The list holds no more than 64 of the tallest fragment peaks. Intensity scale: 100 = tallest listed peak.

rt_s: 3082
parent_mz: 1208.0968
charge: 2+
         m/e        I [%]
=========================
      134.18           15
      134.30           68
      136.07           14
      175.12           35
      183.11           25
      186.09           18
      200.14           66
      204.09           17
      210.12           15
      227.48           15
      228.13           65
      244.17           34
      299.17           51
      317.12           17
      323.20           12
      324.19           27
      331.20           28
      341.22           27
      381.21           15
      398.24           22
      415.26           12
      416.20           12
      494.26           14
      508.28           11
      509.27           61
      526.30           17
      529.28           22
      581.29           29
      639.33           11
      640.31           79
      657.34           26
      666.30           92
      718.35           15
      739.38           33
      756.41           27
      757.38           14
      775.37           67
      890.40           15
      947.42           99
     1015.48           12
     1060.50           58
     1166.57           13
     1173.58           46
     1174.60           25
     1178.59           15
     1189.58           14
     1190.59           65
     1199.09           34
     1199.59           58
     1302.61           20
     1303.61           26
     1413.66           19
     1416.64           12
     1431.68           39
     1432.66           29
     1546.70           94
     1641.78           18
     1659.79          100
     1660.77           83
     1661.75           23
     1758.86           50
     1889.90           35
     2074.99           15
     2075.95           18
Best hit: QVLGQMVIDEELLGDGHSYSPK (firm, 99%)
Modified residues: none
Monoisotopic mass: 2414.1788 Da
Mass error: +0.1 ppm
Explained intensity: 70%
Bonds covered: 19 of 21
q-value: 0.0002
Protein: Proteasome subunit beta type-4 (PSMB4, Q3T108)
Location: 110-131
Taxon: Bos taurus
Observed mass: 2414.179 Da
Fragment annotation:
- imm. Y, 136.07
- int(GQ), 186.09
- a2, 200.14
- b2-H2O, 210.12
- b2, 228.13
- y2, 244.17
- int(LGQ), 299.17
- b3-H2O, 323.20
- b3-NH3, 324.19
- y3, 331.20
- b3, 341.22
- b4-NH3, 381.21
- b4, 398.24
- int(GQMV), 416.20
- y4, 494.26
- b5-H2O, 508.28
- b5-NH3, 509.27
- b5, 526.30
- y5, 581.29
- b6-H2O, 639.33
- b6-NH3, 640.31
- b6, 657.34
- y6, 718.35
- b7-NH3, 739.38
- b7, 756.41
- y7, 775.37
- y8, 890.40
- y9, 947.42
- y10, 1060.50
- y11, 1173.58
- p-H2O^2, 1199.09
- p-NH3^2, 1199.59
- y12, 1302.61
- y12 iso1, 1303.61
- y13-H2O, 1413.66
- y13, 1431.68
- y14, 1546.70
- y15-H2O, 1641.78
- y15, 1659.79
- y16, 1758.86
- y17, 1889.90
- y19, 2074.99

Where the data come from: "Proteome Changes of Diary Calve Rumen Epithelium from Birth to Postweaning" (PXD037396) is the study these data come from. organism=Bos taurus. Sample conditions: strain: Holstein; material: rumen epithelium. Protein digestion was performed with trypsin. Fragment spectra were generated by HCD and measured on Q Exactive HF.